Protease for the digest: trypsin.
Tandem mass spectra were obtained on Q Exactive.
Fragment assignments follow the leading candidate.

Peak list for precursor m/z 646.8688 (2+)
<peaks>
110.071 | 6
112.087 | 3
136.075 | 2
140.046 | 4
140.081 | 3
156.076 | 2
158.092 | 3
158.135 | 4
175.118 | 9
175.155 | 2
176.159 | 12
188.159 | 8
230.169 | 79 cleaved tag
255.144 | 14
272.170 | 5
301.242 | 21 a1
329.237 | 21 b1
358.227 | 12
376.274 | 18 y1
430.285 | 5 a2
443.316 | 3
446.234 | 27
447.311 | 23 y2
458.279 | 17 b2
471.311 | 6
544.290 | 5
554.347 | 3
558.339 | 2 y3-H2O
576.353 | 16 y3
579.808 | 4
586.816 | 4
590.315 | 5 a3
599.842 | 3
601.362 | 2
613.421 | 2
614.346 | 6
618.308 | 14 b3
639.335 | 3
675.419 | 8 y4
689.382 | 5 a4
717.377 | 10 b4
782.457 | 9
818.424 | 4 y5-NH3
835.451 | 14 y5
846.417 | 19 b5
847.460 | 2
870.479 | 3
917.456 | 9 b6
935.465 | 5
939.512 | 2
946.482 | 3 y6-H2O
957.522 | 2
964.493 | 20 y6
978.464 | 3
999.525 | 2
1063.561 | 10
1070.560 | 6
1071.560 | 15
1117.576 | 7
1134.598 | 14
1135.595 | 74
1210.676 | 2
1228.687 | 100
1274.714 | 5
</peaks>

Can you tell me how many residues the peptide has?
7 amino acid residues.

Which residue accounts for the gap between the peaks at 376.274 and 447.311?
The observed gap, 71.037, agrees with the residue mass of alanine (A), 71.037.

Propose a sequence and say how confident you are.
(tmt)-VEC(cam)VEAK(tmt)
Estimated confidence: 0.99

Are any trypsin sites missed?
Zero.

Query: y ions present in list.
y1, y2, y3, y4, y5 and y6.

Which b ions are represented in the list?
b1, b2, b3, b4, b5 and b6.

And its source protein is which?
Uncharacterized protein (NEMVEDRAFT_v1g233699, A7SXL2), residues 102 to 108.